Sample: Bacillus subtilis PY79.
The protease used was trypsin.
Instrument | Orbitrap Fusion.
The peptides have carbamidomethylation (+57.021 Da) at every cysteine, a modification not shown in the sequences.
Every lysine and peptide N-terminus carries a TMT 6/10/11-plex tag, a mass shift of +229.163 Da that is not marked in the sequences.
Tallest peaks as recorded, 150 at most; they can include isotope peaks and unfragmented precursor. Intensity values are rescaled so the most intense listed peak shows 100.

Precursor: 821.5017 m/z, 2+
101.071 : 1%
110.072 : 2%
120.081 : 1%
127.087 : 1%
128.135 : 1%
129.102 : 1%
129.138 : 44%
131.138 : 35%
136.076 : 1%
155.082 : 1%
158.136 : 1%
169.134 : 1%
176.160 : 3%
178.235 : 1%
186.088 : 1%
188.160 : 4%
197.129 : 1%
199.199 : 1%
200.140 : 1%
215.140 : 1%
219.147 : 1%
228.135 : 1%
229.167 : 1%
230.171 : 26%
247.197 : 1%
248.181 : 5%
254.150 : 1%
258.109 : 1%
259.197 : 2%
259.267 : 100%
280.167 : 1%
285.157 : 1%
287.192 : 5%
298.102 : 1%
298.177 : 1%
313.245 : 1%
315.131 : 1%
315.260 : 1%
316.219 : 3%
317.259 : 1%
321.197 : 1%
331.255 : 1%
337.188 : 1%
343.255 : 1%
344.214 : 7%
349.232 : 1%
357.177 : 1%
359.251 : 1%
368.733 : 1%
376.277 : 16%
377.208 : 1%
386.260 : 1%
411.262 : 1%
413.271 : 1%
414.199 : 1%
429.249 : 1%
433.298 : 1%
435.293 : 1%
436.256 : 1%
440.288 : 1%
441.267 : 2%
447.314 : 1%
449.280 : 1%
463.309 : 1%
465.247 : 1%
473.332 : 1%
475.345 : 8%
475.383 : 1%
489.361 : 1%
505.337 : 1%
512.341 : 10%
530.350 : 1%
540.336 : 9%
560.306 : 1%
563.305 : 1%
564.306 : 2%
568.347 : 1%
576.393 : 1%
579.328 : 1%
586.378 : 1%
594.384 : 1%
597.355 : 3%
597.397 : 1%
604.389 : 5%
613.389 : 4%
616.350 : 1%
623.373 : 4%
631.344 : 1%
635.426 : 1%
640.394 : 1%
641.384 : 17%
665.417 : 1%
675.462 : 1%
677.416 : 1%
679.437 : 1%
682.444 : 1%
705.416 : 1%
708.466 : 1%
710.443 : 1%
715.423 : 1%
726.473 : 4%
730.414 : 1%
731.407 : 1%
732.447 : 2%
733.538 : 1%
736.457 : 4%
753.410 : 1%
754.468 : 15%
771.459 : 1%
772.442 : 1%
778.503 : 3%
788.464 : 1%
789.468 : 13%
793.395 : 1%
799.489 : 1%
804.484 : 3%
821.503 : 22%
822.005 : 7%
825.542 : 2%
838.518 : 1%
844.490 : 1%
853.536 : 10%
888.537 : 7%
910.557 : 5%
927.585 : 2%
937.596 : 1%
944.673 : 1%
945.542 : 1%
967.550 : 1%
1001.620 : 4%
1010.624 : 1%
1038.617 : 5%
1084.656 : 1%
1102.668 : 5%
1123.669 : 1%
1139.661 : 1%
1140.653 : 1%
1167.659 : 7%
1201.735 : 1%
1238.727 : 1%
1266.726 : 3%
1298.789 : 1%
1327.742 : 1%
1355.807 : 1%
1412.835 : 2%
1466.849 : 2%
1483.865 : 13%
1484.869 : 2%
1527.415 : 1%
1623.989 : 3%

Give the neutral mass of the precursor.
1640.989 Da, the result of (m/z minus 1.00728) times 2.

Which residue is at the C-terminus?
Lysine (K).

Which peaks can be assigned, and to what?
101.071 -> immonium Q, 127.087 -> internal-GP-CO, 128.135 -> reporter ion, 129.138 -> reporter ion, 131.138 -> reporter ion, 155.082 -> internal-GP, 169.134 -> internal-PV-CO, 186.088 -> internal-GQ, 197.129 -> internal-PV, 215.140 -> internal-TL, 230.171 -> intact tag, 254.150 -> internal-GPV, 258.109 -> internal-QE, 259.197 -> a1, 280.167 -> internal-PVT-H2O, 285.157 -> internal-VGQ, 287.192 -> b1, 298.177 -> internal-PVT, 315.131 -> internal-GQE, 316.219 -> a2, 344.214 -> b2, 357.177 -> internal-QEV, 359.251 -> y1-NH3, 376.277 -> y1, 411.262 -> internal-PVTL, 413.271 -> a3, 414.199 -> internal-VGQE, 436.256 -> y6-NH3²⁺, 441.267 -> b3, 475.345 -> y2, 512.341 -> a4, 540.336 -> b4, 586.378 -> y3-H2O, 604.389 -> y3, 613.389 -> a5, 623.373 -> b5-H2O, 641.384 -> b5, 715.423 -> y4-NH3, 726.473 -> a6, 732.447 -> y4, 736.457 -> b6-H2O, 754.468 -> b6, 771.459 -> y5-H2O, 772.442 -> y5-NH3, 789.468 -> y5, 821.503 -> parent²⁺, 822.005 -> parent²⁺+i, 825.542 -> a7, 853.536 -> b7, 888.537 -> y6, 910.557 -> b8, 1001.620 -> y7, 1010.624 -> a9, 1038.617 -> b9, 1084.656 -> y8-H2O, 1102.668 -> y8, 1139.661 -> a10, 1167.659 -> b10, 1201.735 -> y9, 1238.727 -> a11, 1266.726 -> b11, 1298.789 -> y10, 1355.807 -> y11

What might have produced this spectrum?
GGPVTLVGQEVK
Probability: 99%
Runners-up: none close

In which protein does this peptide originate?
Thiol peroxidase (tpx, P80864), residues 8 to 19.

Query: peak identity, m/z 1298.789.
Ion: y10. m/z: 1298.789. Corresponds to the last 10 residues (PVTLVGQEVK), charge 1+.